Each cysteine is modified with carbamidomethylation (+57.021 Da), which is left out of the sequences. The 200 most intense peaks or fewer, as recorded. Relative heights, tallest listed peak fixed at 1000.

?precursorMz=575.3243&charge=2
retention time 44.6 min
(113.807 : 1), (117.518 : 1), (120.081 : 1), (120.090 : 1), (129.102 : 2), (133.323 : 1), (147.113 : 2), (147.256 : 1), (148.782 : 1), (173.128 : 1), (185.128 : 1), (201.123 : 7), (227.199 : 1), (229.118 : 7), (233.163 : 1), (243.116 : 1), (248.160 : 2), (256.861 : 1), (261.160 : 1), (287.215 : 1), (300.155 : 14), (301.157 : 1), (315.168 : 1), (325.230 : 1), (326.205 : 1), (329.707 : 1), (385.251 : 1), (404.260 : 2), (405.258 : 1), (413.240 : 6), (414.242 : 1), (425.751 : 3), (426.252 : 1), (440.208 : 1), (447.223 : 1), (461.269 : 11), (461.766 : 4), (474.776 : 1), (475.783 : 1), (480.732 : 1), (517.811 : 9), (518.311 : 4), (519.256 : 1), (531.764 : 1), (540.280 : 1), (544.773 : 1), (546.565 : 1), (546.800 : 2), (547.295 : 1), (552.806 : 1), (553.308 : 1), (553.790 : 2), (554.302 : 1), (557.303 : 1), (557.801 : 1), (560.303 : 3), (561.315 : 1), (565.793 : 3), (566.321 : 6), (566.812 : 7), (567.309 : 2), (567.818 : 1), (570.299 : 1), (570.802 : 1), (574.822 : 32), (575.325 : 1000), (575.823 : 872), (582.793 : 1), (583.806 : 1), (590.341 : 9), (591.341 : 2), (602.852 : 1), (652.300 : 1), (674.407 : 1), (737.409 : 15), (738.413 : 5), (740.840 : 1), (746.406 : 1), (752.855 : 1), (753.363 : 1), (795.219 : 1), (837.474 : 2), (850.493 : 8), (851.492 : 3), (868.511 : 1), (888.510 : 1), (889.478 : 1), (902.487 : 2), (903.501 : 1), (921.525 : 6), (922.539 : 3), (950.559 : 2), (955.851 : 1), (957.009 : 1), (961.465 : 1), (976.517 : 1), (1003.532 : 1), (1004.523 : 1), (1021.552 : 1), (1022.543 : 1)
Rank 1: DLALFWRTK (0.99)
Mods: none
Calculated monoisotopic mass: 1148.6342 Da
Precursor error: -0.2 ppm
Share of listed intensity explained: 96%
Backbone bonds with an ion: 8 of 8
Measured neutral mass: 1148.634 Da
Order not shown by the fragments: none
Identified fragments:
120.081: F immonium
129.102: y1-H2O
147.113: y1
185.128: internal LA
201.123: a2
229.118: b2
233.163: internal LF-CO
248.160: y2
261.160: internal LF
300.155: b3
301.157: b3 M+1
404.260: y3
413.240: b4
414.242: b4 M+1
425.751: y6^2+
426.252: y6^2+ M+1
461.269: y7^2+
461.766: y7^2+ M+1
517.811: y8^2+
518.311: y8^2+ M+1
560.303: b5
566.321: parent-H2O^2+
566.812: parent-NH3^2+
567.309: parent-NH3^2+ M+1
575.325: parent^2+
575.823: parent^2+ M+1
590.341: y4
591.341: y4 M+1
737.409: y5
738.413: y5 M+1
850.493: y6
851.492: y6 M+1
902.487: b7
921.525: y7
1003.532: b8

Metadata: Sample conditions: run type: standard. The data were collected using HCD fragmentation. The peptides are synthetic standards.